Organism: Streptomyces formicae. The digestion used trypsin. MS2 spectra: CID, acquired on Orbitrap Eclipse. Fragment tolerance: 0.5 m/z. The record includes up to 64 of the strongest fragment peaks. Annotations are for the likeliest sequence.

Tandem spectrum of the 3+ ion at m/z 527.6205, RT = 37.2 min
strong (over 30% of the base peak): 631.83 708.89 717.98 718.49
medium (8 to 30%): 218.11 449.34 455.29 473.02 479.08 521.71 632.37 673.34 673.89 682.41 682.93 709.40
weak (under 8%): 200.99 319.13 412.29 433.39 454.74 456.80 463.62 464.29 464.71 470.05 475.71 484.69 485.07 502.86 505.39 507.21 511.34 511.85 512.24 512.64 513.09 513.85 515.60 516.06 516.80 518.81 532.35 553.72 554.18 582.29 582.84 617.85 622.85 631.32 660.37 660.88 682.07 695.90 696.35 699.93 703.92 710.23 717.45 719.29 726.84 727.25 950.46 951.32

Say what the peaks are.
218.11 -> y2, 319.13 -> y3, 455.29 -> b12^3+, 456.80 -> b7^2+, 475.71 -> y10^2+, 479.08 -> b13^3+, 521.71 -> parent-18^3+, 582.29 -> b10^2+, 631.83 -> b11^2+, 673.34 -> b12-18^2+, 682.41 -> b12^2+, 708.89 -> b13-18^2+, 717.98 -> b13^2+, 950.46 -> y10, 951.32 -> y10 13C

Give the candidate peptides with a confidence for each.
[TMTpro]-GAVVGSHHGGVTAQ
Estimated confidence: 99%
Lower-ranked matches: none in contention